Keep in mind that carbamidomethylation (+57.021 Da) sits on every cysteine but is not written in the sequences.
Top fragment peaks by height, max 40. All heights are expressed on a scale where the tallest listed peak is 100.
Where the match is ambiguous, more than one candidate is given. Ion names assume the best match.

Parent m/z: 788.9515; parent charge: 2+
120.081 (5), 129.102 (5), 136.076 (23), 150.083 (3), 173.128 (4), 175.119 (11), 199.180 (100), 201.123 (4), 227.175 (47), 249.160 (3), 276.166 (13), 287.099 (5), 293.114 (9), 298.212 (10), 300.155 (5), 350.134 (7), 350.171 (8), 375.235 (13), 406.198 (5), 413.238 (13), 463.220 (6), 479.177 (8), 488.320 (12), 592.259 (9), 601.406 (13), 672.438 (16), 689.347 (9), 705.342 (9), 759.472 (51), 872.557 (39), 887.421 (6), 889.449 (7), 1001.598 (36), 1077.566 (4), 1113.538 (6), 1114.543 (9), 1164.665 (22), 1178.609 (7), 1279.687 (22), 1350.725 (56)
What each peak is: 175.119 is y1, 276.166 is y2, 375.235 is y3, 488.320 is y4, 601.406 is y5, 672.438 is y6, 759.472 is y7, 872.557 is y8, 1001.598 is y9, 1164.665 is y10, 1279.687 is y11, 1350.725 is y12, 227.175 is b2, 298.212 is b3, 413.238 is b4, 705.342 is b6, 199.180 is a2, 173.128 is internal-LS-CO, 201.123 is internal-LS, 293.114 is internal-YE, 300.155 is internal-IAD, 350.134 is internal-ADY, 406.198 is internal-YEL, 463.220 is internal-IADY, 479.177 is internal-ADYE, 136.076 is immonium Y
Rank 1: LIADYELSALLVTR [almost certain]
Formula: C72H121N17O22
Precursor mass error: +0.8 ppm
Share of listed intensity explained: 87%
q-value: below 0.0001
Protein: Bifunctional protein HldE (hldE, Q7AAQ7)
Neutral mass: 1575.888 Da

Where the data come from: Organism(s): Escherichia coli. Recorded for this sample: strain: K-12; material: cell pellet; medium: M9 minimal medium with glucose. Proteins were digested with trypsin. Recorded with HCD fragmentation (instrument: Q Exactive Plus).